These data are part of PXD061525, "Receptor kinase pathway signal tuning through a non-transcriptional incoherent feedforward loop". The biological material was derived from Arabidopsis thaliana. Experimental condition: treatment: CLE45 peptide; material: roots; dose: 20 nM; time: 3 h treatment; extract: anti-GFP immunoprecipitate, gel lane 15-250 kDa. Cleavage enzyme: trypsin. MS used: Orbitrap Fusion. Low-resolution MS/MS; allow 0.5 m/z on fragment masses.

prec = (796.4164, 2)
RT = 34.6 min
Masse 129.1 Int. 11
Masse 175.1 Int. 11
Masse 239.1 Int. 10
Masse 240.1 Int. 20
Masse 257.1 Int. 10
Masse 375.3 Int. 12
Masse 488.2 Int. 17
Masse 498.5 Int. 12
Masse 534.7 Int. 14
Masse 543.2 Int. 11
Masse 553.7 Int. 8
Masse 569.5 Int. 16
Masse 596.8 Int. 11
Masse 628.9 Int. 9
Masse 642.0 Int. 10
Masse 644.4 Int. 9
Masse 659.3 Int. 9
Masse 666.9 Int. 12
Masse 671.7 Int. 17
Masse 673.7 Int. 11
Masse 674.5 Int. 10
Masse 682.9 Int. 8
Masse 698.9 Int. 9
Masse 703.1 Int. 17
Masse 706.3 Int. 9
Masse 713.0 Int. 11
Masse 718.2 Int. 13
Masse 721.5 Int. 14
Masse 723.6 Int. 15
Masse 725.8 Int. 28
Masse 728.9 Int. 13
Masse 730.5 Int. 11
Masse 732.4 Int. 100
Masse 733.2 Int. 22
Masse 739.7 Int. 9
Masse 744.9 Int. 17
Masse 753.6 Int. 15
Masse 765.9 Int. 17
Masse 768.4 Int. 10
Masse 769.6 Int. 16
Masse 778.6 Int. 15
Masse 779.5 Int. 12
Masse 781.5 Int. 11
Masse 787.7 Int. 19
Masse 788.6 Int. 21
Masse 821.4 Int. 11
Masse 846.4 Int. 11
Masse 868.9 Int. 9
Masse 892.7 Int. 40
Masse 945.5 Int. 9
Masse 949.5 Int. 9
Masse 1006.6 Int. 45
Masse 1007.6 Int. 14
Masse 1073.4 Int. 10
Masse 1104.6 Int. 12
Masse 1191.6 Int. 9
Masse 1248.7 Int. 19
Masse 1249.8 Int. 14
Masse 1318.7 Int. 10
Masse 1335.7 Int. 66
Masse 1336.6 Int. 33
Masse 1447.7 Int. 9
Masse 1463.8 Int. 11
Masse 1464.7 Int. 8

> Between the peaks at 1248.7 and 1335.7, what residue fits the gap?
The spacing comes out at 87.0. That corresponds to serine (S), residue mass 87.0.

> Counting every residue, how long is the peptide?
Length: 15 residues.

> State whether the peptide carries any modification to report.
No reportable modification.

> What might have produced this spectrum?
KQSGGQGQFADITVR
Reliability: 0.99

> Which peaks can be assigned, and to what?
y1 175.1
b2-H2O 239.1
b2-NH3 240.1
b2 257.1
y3 375.3
y4 488.2
b6-NH3 569.5
y14++ 732.4
prec-H2O++ 787.7
y7 821.4
y8 949.5
y9 1006.6
y9 iso1 1007.6
b11 1104.6
y11 1191.6
y12 1248.7
y12 iso1 1249.8
b13 1318.7
y13 1335.7
y13 iso1 1336.6
y14 1463.8
y14 iso1 1464.7

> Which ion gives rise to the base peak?
At m/z 732.4: y14++, corresponding to the last 14 residues (QSGGQGQFADITVR), charge 2+.